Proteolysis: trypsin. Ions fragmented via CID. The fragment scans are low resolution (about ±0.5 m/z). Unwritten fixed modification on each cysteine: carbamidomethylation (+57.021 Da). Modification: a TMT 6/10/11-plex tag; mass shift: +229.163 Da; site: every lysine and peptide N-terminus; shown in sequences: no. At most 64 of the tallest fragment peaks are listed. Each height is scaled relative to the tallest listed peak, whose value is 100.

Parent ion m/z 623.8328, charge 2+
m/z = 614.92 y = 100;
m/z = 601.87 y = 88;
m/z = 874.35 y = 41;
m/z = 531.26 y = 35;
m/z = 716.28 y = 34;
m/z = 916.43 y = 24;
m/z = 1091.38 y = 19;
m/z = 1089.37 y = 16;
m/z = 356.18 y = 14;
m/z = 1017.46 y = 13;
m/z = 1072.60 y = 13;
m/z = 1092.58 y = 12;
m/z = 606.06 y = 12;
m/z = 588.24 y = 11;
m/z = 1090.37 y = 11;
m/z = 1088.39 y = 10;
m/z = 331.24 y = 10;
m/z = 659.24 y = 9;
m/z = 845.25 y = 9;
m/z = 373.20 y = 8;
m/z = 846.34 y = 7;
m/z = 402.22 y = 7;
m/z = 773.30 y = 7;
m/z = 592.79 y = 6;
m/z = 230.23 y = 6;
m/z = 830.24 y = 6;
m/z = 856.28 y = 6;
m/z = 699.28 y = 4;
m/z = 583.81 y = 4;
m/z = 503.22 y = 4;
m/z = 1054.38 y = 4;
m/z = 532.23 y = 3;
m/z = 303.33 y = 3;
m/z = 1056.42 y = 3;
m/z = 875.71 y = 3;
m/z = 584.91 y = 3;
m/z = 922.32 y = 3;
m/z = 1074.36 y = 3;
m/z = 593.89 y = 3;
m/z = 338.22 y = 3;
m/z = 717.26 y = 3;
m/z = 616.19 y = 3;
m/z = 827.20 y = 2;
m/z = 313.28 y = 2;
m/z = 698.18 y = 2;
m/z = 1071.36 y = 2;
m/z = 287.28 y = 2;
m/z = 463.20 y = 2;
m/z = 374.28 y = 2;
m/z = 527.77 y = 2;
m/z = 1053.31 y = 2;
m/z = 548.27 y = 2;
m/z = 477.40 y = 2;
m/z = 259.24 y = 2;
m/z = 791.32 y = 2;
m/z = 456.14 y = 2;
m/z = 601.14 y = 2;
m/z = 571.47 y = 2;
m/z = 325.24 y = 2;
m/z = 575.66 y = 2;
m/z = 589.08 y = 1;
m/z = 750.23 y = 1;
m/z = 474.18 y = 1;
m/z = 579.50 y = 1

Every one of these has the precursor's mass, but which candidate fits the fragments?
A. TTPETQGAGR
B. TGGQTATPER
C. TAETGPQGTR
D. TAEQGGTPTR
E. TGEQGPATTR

D
b and y ions that find a matching peak: 5 for A, 5 for B, 8 for C, 13 for D and 4 for E.

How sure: very high
Matched peaks: 373.20 (y3), 474.18 (y4), 588.24 (y6), 716.28 (y7), 845.25 (y8), 916.43 (y9), 331.24 (b1), 402.22 (b2), 659.24 (b4), 773.30 (b6), 874.35 (b7), 1072.60 (b9), 356.18 (y3-17), 503.22 (a3), 531.26 (y5 or b3), 614.92 (p-18^2+), 589.08 (y6 13C), 717.26 (y7 13C)